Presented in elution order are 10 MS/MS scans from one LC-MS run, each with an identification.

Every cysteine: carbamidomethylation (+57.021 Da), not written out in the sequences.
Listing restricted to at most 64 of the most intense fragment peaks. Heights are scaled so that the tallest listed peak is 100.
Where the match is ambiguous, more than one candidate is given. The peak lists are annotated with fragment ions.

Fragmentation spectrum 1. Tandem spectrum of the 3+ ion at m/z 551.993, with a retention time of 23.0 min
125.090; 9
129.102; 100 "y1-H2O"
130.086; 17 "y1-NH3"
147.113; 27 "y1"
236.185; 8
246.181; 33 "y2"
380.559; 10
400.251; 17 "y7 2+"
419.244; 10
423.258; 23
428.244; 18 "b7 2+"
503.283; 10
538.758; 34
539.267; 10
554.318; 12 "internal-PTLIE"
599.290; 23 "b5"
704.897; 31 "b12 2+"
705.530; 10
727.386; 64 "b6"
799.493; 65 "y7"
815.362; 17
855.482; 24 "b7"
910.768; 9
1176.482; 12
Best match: ARQNEKKPTLIEVK
Confidence: strong, 90%
Theoretical neutral mass: 1652.9574 Da
Bond coverage: 5 of 13
Source protein: Transketolase (BATR1942_06975, A0ABM5LWU4)
Stretches of unproven order: A1-E5, P8-E12

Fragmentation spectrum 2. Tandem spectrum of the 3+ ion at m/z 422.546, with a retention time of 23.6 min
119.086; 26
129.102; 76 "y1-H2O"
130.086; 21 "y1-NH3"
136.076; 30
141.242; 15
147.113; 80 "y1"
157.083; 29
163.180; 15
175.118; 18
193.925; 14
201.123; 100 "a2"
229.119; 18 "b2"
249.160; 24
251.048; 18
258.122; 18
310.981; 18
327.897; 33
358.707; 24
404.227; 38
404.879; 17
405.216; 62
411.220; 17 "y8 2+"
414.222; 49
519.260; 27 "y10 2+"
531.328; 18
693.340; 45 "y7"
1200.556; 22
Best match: DITDKATSTGEK
Confidence: strong, 90%
Theoretical neutral mass: 1264.6147 Da
Bond coverage: 4 of 11
Source protein: Iron hydroxamate-binding lipoprotein (BATR1942_19455, A0ABM5M3R6)
Stretches of unproven order: D1-I2, T3-D4, A6-E11

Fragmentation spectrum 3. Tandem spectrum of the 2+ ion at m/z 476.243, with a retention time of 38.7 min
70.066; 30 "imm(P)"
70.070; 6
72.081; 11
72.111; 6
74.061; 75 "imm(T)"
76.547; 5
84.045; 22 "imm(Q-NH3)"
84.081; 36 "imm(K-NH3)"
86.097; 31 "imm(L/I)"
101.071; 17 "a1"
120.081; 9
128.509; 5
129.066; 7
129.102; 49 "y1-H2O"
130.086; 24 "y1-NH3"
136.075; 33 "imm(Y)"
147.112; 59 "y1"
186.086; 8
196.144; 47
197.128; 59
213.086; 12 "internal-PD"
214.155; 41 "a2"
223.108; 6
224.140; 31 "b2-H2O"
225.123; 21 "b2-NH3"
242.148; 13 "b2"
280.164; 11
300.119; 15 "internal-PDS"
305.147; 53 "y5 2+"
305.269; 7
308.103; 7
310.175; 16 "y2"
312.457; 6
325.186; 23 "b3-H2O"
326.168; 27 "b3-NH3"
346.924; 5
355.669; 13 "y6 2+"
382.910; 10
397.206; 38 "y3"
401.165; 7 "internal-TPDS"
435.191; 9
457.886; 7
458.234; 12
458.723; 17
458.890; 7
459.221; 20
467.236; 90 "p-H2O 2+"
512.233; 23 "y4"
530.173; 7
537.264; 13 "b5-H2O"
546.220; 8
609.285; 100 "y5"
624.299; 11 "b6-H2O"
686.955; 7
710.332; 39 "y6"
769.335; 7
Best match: QLTPDSYK
Confidence: very strong, 99%
Theoretical neutral mass: 950.4709 Da
Bond coverage: 6 of 7
Source protein: Glutamate-1-semialdehyde 2,1-aminomutase (hemL, A0ABM5LZJ0)
Stretches of unproven order: Q1-L2

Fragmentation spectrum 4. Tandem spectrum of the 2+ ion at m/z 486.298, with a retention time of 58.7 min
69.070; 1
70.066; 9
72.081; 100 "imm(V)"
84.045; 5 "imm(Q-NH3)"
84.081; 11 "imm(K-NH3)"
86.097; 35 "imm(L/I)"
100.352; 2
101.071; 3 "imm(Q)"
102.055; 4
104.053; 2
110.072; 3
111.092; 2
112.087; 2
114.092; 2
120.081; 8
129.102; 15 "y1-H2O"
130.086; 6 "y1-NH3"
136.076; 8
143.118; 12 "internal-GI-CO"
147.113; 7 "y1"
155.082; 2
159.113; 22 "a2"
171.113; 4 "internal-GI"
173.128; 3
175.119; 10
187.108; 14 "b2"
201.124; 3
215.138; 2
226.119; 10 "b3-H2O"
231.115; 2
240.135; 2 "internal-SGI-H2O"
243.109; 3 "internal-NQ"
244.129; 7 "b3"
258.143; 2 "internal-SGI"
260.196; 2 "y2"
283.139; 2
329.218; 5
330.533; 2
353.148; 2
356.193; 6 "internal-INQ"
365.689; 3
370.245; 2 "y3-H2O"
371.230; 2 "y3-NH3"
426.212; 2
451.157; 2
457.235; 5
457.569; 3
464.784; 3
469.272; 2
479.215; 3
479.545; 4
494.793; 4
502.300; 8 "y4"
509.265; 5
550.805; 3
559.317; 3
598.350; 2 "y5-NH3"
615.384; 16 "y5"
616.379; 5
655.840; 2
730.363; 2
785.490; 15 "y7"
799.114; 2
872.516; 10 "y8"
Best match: VSGIINQIK
Confidence: very strong, 99%
Theoretical neutral mass: 970.5811 Da
Bond coverage: 7 of 8
Source protein: Master regulator for biofilm formation (BATR1942_06315, A0ABN3ZBG9)
Stretches of unproven order: N6-Q7

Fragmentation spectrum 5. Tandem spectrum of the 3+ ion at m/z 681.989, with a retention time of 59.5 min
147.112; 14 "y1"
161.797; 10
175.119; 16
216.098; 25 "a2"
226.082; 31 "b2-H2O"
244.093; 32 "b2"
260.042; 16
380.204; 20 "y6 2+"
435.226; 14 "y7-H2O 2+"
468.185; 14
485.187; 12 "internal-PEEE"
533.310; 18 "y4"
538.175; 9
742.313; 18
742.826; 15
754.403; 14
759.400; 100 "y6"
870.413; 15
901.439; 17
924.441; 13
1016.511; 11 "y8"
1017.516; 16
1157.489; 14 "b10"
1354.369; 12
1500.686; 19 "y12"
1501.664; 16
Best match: NETAKPEEEEQPEWSLK
Confidence: strong, 90%
Theoretical neutral mass: 2042.9433 Da
Bond coverage: 7 of 16
Source protein: Ca(2+)/H(+) antiporter (BATR1942_01570, A0ABM5LTV8)
Stretches of unproven order: N1-E2, T3-K5, P6-E9, P12-E13, W14-L16

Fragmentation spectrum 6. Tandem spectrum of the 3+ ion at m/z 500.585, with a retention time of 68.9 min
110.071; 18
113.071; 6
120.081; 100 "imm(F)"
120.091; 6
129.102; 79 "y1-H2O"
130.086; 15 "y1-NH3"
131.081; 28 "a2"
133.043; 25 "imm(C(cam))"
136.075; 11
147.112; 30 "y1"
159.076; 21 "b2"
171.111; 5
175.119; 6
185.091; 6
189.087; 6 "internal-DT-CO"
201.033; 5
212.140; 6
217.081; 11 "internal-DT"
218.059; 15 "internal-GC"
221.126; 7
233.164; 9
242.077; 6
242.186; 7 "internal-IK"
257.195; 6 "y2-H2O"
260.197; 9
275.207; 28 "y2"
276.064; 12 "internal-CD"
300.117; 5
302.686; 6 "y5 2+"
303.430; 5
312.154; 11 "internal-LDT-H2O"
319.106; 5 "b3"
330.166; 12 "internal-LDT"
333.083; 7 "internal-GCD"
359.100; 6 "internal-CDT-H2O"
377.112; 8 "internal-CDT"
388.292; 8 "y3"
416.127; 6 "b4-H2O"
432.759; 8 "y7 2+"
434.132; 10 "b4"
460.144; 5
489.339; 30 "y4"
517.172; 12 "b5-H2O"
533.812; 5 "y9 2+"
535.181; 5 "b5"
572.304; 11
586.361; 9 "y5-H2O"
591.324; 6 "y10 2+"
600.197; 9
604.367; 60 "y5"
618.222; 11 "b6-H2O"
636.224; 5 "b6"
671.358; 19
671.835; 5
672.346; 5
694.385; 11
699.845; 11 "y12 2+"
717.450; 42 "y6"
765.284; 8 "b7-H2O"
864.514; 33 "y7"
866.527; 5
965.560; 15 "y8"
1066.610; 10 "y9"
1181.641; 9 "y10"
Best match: TGCDTTFLDTIKK
Confidence: very strong, 99%
Theoretical neutral mass: 1498.7337 Da
Bond coverage: 12 of 12
Source protein: RNA methyltransferase (BATR1942_01625, A0ABM5LU84)
Stretches of unproven order: none

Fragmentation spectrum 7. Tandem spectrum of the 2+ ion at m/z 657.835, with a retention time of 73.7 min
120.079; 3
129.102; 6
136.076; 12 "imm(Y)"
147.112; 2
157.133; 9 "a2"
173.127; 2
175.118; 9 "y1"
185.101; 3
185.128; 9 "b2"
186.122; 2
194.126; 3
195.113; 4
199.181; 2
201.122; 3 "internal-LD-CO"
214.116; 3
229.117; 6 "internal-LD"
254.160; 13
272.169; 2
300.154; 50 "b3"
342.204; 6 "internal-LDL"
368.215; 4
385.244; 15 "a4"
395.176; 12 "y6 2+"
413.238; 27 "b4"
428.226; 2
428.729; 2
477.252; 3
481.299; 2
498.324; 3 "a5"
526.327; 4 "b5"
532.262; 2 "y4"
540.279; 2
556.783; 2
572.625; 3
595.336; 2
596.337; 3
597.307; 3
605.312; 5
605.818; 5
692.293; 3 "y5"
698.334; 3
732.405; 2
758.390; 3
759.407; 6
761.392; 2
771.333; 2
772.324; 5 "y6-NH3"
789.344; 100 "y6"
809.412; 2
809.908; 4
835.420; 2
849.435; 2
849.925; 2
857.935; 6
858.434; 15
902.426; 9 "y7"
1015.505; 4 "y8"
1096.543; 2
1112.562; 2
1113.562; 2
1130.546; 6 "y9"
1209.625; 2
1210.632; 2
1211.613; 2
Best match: ALDLIPCGYHR
Confidence: very strong, 99%
Theoretical neutral mass: 1313.6550 Da
Bond coverage: 7 of 10
Source protein: 6-phospho-beta-glucosidase (BATR1942_17235, A0ABM5M2X5)
Stretches of unproven order: A1-L2, G8-H10

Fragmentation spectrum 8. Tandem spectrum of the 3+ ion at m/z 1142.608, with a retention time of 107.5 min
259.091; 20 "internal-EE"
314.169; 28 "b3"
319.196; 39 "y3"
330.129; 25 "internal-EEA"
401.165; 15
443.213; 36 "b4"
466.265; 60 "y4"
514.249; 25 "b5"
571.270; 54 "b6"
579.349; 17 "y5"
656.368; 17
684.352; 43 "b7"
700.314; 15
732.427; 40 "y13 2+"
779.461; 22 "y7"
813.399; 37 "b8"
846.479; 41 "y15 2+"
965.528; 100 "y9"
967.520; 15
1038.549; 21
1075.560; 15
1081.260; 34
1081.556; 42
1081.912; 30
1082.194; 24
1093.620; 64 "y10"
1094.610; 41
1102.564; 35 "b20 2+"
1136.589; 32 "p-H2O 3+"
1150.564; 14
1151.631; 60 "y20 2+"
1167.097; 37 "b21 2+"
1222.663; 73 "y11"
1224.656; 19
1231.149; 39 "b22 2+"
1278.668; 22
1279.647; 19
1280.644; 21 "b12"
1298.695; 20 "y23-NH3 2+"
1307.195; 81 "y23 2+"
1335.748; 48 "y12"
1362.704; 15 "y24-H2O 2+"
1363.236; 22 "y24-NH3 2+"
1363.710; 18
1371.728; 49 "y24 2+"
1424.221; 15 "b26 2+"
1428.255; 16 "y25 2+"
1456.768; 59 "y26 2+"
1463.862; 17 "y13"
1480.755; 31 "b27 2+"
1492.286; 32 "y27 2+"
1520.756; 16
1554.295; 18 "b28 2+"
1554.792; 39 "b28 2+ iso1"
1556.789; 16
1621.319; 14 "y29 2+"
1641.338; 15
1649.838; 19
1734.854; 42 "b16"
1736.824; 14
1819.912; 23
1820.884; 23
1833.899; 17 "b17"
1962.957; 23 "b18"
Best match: AIEEAGIEPVDRPEIDVEKIEKGESLIFTAK
Confidence: very strong, 99%
Theoretical neutral mass: 3424.7977 Da
Bond coverage: 20 of 30
Source protein: Trigger factor (tig, A0ABM5LZT8)
Stretches of unproven order: A1-I2, P9-D11, P13-D16, G23-E24, S25-L26, T29-K31

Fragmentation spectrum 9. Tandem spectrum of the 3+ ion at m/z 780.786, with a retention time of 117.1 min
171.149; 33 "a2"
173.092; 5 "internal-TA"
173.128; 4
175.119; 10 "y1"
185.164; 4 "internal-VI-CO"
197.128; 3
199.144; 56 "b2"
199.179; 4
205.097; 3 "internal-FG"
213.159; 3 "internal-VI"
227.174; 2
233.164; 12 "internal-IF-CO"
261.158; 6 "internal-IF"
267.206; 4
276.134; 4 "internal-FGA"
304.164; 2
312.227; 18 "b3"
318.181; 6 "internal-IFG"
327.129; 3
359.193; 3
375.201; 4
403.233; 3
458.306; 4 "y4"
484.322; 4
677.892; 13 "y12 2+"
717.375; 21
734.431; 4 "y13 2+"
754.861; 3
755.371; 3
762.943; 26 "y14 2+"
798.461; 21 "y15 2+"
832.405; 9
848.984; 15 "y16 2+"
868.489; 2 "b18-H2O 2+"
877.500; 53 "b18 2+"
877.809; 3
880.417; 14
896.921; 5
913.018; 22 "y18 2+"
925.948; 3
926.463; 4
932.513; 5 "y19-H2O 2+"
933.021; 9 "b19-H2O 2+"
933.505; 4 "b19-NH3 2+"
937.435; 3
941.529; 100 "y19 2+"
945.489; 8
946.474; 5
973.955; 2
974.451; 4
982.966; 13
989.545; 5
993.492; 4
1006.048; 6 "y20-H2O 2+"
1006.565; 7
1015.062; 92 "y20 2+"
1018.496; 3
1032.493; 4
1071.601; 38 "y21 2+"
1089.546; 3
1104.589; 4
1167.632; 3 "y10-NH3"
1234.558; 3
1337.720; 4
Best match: VVIFGAGTAGIGIAEQLREALVR
Confidence: very strong, 99%
Theoretical neutral mass: 2339.3325 Da
Bond coverage: 12 of 22
Source protein: Malate dehydrogenase (BATR1942_12745, A0ABM5M063)
Stretches of unproven order: A6-G7, G12-R18, A20-V22

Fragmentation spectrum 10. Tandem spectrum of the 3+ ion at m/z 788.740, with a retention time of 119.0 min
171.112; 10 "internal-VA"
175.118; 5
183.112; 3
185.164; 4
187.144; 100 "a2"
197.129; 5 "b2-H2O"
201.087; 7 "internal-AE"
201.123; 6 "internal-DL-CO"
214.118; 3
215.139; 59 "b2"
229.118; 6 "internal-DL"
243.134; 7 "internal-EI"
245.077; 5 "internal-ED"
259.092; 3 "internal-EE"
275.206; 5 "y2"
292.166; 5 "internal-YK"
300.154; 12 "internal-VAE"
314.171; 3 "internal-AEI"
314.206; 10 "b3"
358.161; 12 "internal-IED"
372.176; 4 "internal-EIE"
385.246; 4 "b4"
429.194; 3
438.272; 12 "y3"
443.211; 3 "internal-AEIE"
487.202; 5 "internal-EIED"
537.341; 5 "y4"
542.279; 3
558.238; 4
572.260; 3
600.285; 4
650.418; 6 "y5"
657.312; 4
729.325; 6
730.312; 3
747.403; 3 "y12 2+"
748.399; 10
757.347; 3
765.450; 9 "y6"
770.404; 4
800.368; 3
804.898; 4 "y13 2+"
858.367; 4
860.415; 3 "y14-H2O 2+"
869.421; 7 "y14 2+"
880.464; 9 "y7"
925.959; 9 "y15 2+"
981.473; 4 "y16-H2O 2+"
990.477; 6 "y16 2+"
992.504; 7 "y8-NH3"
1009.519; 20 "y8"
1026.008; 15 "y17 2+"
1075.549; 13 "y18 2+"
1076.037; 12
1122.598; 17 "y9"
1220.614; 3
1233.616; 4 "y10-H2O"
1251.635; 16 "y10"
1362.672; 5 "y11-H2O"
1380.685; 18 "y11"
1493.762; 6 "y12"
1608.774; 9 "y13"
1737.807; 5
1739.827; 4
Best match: TLVAEIEDLEEIEDDLVYKK
Confidence: very strong, 99%
Theoretical neutral mass: 2363.1996 Da
Bond coverage: 17 of 19
Source protein: Uncharacterized protein (BATR1942_17670, A0ABN3ZE94)
Stretches of unproven order: T1-L2

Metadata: Sampled organism(s): Bacillus atrophaeus ATCC 9372. Conditions of this sample: strain: ATCC 9372; material: spores; extract: SDS-PAGE single band, trypsin digest. Proteolytic enzyme: trypsin. The spectra were recorded on Q Exactive HF.